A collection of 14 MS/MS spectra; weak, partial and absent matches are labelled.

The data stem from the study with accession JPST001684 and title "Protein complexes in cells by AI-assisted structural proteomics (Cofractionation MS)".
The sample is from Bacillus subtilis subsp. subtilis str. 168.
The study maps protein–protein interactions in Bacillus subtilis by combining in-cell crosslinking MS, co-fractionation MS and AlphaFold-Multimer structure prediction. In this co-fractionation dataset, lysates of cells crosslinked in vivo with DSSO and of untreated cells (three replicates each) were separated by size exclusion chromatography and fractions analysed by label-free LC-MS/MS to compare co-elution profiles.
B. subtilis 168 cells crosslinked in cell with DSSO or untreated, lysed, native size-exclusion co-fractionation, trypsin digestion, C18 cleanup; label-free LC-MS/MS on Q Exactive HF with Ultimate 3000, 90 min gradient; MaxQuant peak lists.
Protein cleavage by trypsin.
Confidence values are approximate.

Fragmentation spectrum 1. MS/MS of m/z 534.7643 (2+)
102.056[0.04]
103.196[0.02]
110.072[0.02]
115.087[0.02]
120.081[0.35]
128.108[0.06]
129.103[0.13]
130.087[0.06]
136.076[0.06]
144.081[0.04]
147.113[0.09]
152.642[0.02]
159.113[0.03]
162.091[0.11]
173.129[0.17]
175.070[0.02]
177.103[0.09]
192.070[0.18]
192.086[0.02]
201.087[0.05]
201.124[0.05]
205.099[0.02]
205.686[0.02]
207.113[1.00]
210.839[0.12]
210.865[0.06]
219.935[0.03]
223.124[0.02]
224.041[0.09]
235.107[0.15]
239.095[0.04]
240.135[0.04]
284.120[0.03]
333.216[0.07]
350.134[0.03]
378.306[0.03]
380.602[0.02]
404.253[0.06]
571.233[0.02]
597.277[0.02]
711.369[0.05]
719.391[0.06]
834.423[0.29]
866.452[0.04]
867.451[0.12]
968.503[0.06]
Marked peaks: y1 +K (147.11), y3 +SV (333.22), y4 +A (404.25), y7 +SVE (719.39), y8 +D (834.42), b2 +SF (235.11), b3 +D (350.13), y1-H2O (129.10), y1-NH3 (130.09), a2 (207.11), internal-EA (201.09), imm E (102.06), imm F (120.08)
Sequence: SFDSVEASVK (very strong, 99%)

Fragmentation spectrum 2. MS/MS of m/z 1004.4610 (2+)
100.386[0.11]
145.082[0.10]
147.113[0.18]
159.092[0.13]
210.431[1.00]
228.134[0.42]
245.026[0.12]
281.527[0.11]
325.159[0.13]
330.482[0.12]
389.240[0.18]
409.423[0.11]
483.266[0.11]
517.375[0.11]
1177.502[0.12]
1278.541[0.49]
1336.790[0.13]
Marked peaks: y1 +K (147.11), y3 +LE (389.24), y9 (1177.50), y10 +T (1278.54), b2 +LN (228.13), imm W (159.09)
Sequence: LNSSTNLTEDDDQWLEK (strong, 90%)

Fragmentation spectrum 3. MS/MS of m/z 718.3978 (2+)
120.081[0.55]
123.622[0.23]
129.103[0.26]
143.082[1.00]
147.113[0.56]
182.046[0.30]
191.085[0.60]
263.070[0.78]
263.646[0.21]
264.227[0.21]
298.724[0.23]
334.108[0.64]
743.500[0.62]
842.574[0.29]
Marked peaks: y1 +K (147.11), y7 (743.50), y8 +V (842.57), b3 +SMD (334.11), y1-H2O (129.10), a2 (191.09), internal-DM[+15.9949] (263.07)
Sequence: SMDM[+15.9949]IVSILAVLK (strong, 90%)

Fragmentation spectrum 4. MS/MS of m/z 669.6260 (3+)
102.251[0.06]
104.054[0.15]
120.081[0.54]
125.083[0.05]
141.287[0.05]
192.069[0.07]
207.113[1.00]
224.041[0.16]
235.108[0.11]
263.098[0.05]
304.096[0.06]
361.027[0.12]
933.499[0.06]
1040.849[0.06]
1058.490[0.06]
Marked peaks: y9 (1058.49), b2 +SF (235.11), a2 (207.11), internal-DGM (304.10), imm M (104.05), imm F (120.08)
Sequence: SFDGMFTYGMTHELNEK (weak, 60%)

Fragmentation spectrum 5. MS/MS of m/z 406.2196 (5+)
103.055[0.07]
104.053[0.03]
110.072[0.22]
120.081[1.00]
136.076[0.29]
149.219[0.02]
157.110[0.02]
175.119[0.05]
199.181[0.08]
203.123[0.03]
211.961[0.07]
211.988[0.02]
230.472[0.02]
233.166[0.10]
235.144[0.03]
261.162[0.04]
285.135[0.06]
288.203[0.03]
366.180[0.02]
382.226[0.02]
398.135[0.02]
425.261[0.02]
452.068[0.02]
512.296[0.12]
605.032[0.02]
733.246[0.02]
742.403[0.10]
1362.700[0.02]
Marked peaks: y1 +R (175.12), y2 +L (288.20), y3 +H (425.26), y4 +S (512.30), y6 +MV (742.40), b2 +FL (261.16), y1-H2O (157.11), a2 (233.17), internal-FH (285.14), internal-HLD (366.18), imm M (104.05), imm H (110.07), imm F (120.08), imm Y (136.08)
Sequence: FLLFHLDHYVMVSHLR (strong, 90%)

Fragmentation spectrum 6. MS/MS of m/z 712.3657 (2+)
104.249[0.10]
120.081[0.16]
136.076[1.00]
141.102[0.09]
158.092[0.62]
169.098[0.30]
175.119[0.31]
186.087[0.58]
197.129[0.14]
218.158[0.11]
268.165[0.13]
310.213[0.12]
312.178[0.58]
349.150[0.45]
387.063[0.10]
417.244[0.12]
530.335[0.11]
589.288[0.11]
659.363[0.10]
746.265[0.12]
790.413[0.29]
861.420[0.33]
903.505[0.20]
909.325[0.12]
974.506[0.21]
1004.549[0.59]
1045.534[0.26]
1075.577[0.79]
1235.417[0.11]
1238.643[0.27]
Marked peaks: y1 +R (175.12), y3 +LE (417.24), y4 +L (530.34), y5 +E (659.36), y6 +M (790.41), y7 +I (903.51), y8 +T (1004.55), y9 +A (1075.58), y10 +Y (1238.64), b2 +NA (186.09), b3 +Y (349.15), a2 (158.09), imm Y (136.08)
Sequence: NAYATIMELLER (very strong, 99%)

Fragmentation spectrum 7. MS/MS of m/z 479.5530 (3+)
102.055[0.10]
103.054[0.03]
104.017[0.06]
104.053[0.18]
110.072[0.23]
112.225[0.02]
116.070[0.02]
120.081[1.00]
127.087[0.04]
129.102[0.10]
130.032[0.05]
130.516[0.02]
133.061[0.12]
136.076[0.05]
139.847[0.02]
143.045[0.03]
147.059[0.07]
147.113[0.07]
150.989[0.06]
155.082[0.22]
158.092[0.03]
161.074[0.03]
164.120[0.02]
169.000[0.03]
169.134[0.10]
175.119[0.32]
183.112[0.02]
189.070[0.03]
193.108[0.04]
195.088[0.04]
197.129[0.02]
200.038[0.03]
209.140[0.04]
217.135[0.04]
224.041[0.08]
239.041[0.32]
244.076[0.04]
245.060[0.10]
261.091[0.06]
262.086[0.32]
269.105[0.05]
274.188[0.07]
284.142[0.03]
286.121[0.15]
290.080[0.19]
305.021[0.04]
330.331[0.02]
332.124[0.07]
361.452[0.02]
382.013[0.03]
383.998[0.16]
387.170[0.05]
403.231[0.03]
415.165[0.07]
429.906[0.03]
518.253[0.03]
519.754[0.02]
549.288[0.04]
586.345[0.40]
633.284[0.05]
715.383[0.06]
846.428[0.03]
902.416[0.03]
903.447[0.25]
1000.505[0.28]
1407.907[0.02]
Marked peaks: y1 +R (175.12), y4 +PWK (586.35), y5 +E (715.38), y6 +M (846.43), y7 +G (903.45), y8 +P (1000.51), b2 +DC[+71.0371] (290.08), y1-NH3 (158.09), a2 (262.09), internal-PG-CO (127.09), internal-PG (155.08), internal-GM-CO (161.07), internal-GM (189.07), internal-ME (261.09), internal-PW (284.14), internal-PGM (286.12), internal-PGME (415.17), imm E (102.06), imm M (104.05), imm F (120.08)
Sequence: DC[+71.0371]FPGMEPWKR (strong, 90%)

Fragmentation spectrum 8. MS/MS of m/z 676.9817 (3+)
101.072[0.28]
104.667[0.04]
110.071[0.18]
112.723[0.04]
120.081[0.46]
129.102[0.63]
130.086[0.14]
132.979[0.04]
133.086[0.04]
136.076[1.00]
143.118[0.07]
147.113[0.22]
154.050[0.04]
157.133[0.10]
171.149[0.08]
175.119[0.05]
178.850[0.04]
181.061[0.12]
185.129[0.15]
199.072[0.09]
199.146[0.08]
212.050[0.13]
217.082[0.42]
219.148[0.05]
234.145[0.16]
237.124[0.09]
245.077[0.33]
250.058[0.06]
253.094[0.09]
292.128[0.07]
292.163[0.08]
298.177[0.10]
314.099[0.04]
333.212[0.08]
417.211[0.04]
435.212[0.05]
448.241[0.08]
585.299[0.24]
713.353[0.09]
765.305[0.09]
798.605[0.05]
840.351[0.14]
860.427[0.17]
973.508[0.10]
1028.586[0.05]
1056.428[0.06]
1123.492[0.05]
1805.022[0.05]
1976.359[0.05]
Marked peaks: y1 +K (147.11), y2 +S (234.15), y3 +V (333.21), y4 +D (448.24), y5 +H (585.30), y6 +Q (713.35), y7 +F (860.43), y8 +L (973.51), b2 +DE (245.08), b6 (765.31), b8 +YQ (1056.43), y1-H2O (129.10), y1-NH3 (130.09), b13-NH3++ (840.35), a2 (217.08), internal-HD (253.09), internal-YQ (292.13), internal-YK (292.16), imm Q (101.07), imm H (110.07), imm F (120.08), imm Y (136.08)
Sequence: DEYKNDYQLFQHDVSK (very strong, 99%)

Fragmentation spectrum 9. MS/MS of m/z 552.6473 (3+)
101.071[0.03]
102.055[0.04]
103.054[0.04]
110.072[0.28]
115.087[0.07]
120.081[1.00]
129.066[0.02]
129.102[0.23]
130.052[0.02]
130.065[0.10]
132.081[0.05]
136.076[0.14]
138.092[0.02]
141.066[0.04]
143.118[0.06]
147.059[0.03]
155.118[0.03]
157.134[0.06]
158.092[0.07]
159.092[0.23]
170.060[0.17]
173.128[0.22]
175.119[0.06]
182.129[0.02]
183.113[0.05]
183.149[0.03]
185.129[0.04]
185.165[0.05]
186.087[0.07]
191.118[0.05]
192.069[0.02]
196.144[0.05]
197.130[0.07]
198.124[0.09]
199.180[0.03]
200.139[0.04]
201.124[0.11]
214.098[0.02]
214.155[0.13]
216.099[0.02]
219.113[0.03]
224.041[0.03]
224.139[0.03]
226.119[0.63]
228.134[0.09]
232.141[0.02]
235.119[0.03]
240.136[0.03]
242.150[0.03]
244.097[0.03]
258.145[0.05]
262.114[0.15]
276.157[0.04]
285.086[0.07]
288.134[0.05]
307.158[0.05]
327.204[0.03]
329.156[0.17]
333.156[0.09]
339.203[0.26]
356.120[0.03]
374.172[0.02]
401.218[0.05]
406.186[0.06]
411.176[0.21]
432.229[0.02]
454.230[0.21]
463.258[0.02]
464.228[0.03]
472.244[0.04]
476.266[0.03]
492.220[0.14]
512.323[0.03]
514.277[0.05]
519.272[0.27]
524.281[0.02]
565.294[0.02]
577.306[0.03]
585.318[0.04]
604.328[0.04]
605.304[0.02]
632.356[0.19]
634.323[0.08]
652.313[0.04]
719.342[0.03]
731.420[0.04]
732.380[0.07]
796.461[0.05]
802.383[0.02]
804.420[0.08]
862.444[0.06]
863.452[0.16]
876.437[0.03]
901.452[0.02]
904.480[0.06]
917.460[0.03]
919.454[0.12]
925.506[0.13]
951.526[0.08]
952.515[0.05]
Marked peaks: y1 +R (175.12), y2 +G (232.14), y3 +C[+71.0371] (406.19), y4 +I (519.27), y5 +I (632.36), y6 +V (731.42), b4 (512.32), b7 +LGN (796.46), b8 +E (925.51), b8++ (463.26), y1-NH3 (158.09), imm E (102.06)
Sequence: RLLELGNEVIIC[+71.0371]GR (weak, 45%); or RLLEIGNEVIIC[+71.0371]GR (weak, 45%)

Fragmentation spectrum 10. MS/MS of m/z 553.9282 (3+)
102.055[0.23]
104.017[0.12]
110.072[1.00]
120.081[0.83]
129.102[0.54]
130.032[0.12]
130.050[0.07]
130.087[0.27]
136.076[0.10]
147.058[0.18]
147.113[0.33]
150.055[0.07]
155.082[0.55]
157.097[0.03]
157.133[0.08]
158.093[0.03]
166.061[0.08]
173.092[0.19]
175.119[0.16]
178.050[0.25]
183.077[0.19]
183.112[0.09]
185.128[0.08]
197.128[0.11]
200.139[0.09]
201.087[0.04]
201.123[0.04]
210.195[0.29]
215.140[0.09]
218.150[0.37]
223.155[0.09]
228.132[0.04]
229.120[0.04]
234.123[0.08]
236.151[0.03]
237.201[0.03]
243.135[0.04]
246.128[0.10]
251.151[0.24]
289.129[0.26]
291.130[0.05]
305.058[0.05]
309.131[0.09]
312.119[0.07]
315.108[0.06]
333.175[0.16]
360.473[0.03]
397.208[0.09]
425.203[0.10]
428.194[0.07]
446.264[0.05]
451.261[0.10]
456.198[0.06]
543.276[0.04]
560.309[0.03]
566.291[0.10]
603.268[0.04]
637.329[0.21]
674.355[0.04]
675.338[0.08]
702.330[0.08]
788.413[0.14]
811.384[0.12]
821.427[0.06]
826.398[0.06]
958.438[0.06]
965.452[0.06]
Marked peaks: y1 +R (175.12), y3 +LY (451.26), y4 +D (566.29), y5 +A (637.33), y6 +C[+71.0371] (811.38), y7 +F (958.44), b3 +NGH (309.13), b4 +F (456.20), b5 +F (603.27), b6 +V (702.33), b7++ +F (425.20), y1-NH3 (158.09), imm H (110.07), imm F (120.08), imm Y (136.08)
Sequence: NGHFFVFC[+71.0371]ADLYR (strong, 90%)

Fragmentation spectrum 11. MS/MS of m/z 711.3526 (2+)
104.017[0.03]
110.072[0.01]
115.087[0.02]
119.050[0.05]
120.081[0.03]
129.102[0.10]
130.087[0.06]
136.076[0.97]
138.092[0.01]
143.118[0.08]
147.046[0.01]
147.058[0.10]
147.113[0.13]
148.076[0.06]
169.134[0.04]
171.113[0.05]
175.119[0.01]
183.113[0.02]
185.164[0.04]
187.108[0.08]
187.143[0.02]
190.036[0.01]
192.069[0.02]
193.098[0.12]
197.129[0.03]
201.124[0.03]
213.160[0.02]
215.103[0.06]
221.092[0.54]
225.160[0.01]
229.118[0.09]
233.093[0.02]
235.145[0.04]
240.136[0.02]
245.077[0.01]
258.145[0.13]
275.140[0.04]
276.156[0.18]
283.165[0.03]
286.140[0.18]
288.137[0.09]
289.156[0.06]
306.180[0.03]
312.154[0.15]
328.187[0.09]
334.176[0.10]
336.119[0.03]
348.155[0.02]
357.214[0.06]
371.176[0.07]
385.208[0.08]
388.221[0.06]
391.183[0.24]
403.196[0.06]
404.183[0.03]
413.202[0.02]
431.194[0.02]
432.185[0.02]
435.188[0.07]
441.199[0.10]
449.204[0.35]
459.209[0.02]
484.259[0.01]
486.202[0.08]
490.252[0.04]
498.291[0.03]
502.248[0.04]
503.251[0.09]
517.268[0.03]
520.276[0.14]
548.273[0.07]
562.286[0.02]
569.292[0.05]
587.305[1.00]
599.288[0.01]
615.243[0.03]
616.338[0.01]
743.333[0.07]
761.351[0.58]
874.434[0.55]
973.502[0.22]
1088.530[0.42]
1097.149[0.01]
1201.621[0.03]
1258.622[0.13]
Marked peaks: y1 +K (147.11), y2 +E (276.16), y3 +D (391.18), y4 +V (490.25), y5 +P (587.31), y6 +C[+71.0371] (761.35), y7 +L (874.43), y8 +V (973.50), y9 +D (1088.53), y10 +L (1201.62), b2 +YG (221.09), b3 +L (334.18), b4 +D (449.20), b5 +V (548.27), y1-H2O (129.10), y1-NH3 (130.09), y2-H2O (258.15), y5-H2O (569.29), y6-H2O (743.33), b4-H2O (431.19), a2 (193.10), a3 (306.18), a5 (520.28), internal-GL-CO (143.12), internal-PV-CO (169.13), internal-GL (171.11), internal-VL-CO (185.16), internal-DV-CO (187.11), internal-PV (197.13), internal-LD-CO (201.12), internal-VL (213.16), internal-DV (215.10), internal-LD (229.12), internal-DE (245.08), internal-GLD (286.14), internal-LC[+71.0371] (288.14), internal-PVD (312.15), internal-LDV (328.19), internal-C[+71.0371]PV (371.18), internal-GLDV (385.21), internal-PVDE (441.20), internal-VLC[+71.0371]P (484.26), internal-C[+71.0371]PVD (486.20), imm Y (136.08)
Sequence: YGLDVLC[+71.0371]PVDEK (strong, 90%)

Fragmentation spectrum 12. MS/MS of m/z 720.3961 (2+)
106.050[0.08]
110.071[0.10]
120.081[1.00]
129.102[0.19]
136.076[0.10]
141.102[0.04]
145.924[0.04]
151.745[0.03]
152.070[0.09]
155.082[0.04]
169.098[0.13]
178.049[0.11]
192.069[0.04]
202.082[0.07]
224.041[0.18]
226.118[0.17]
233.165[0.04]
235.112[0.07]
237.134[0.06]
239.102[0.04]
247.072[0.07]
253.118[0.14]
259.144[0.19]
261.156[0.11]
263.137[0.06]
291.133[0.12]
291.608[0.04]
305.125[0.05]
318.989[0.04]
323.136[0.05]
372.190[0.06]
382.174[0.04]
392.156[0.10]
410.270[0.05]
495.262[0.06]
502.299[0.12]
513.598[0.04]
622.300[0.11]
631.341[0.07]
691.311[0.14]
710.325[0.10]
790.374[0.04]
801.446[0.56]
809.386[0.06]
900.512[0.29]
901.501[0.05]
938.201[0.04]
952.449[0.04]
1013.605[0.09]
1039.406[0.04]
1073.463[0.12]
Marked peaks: y2 +NK (261.16), y4 +LQ (502.30), y5 +E (631.34), y7 +GI (801.45), y8 +V (900.51), y9 +L (1013.61), b2 +SN (202.08), y1-H2O (129.10), y3-NH3 (372.19), internal-GPA (226.12)
Sequence: SNGPALVGIELQNK (very strong, 99%)

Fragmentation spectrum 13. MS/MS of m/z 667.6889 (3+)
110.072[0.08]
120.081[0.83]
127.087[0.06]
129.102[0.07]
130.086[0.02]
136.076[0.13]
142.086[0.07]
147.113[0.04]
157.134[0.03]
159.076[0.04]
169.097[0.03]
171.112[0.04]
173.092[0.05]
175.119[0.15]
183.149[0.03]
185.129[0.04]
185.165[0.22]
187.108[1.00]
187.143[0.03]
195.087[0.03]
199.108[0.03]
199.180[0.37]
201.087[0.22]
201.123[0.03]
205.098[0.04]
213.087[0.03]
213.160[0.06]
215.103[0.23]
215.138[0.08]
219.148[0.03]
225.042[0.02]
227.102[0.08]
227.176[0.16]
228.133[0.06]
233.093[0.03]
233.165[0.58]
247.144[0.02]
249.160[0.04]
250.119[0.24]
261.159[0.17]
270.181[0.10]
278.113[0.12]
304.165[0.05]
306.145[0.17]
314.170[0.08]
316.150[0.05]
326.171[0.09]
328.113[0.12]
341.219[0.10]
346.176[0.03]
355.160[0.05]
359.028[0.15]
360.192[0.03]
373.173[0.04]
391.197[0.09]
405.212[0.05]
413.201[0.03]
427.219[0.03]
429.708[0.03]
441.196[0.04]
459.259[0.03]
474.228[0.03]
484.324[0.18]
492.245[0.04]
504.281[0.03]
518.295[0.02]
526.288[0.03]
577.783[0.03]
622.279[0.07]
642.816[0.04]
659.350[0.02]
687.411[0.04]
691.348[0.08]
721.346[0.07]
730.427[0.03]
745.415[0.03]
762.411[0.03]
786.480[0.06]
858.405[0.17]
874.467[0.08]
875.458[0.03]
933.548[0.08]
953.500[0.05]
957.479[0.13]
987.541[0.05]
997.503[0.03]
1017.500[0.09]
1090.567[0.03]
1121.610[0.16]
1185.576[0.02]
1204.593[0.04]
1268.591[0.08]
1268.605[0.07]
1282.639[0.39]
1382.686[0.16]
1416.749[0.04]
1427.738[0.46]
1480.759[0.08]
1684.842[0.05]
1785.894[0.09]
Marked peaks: y1 +K (147.11), y4 +NEK (518.30), y6 +NL (745.42), y7 +E (874.47), y8 +L (987.54), y12 (1427.74), b2 +FI (261.16), y1-H2O (129.10), y1-NH3 (130.09), y13-NH3++ (762.41), a2 (233.17), internal-IAE (314.17), internal-IPD (326.17), internal-PDD (328.11), internal-IPDD (441.20), imm F (120.08)
Sequence: FIAEIPDDLLENLNEKK (strong, 90%)

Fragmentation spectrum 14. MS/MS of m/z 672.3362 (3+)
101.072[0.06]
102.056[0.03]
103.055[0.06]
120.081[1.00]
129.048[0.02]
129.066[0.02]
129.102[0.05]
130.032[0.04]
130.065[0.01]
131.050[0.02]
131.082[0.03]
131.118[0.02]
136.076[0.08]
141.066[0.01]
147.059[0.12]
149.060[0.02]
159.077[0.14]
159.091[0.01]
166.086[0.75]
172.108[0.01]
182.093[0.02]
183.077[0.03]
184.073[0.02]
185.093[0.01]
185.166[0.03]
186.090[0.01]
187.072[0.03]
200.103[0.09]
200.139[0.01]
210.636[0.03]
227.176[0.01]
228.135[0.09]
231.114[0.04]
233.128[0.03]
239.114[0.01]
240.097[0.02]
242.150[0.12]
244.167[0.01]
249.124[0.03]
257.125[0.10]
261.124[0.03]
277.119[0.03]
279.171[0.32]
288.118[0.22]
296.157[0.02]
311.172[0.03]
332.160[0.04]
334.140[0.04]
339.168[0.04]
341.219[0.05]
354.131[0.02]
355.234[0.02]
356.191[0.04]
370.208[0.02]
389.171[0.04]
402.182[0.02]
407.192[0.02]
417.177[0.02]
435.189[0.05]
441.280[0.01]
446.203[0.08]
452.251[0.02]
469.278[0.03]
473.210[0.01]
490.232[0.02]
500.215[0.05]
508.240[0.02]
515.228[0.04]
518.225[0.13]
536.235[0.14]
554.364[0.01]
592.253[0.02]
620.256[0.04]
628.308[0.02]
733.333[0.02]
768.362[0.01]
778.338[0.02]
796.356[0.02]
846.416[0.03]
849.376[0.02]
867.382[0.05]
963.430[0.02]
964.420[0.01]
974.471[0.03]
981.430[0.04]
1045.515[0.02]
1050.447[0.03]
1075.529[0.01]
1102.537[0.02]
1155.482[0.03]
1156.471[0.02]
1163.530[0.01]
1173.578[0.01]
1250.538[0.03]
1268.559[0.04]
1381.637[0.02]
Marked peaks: y1 +F (166.09), y2 +L (279.17), b2 +TG (159.08), b3 +E (288.12), b4 +F (435.19), b5 +T (536.24), b7 +PY (796.36), b8 +A (867.38), b9 +N (981.43), b10 +C[+71.0371] (1155.48), b11 +I (1268.56), b12 +L (1381.64), b2-H2O (141.07), b4-H2O (417.18), b5-H2O (518.23), b7-H2O (778.34), b8-H2O (849.38), b9-H2O (963.43), b9-NH3 (964.42), b11-H2O (1250.54), a2 (131.08), a4 (407.19), a5 (508.24), internal-AG (129.07), internal-QA-CO (172.11), internal-GE (187.07), internal-QA (200.10), internal-IL (227.18), internal-AGV (228.14), internal-FT-H2O (231.11), internal-PY-CO (233.13), internal-LQ (242.15), internal-FT (249.12), internal-QAG (257.13), internal-PY (261.12), internal-EF (277.12), internal-PYA (332.16), internal-GEF (334.14), internal-AGVL (341.22), internal-ILQ (355.23), internal-QAGV (356.19), internal-LQAG (370.21), internal-NC[+71.0371]I (402.18), internal-PYAN (446.20), internal-PYANC[+71.0371]I (733.33), imm Q (101.07), imm E (102.06), imm F (120.08), imm Y (136.08)
Sequence: TGEFTPYANC[+71.0371]ILQAGVLF (strong, 90%)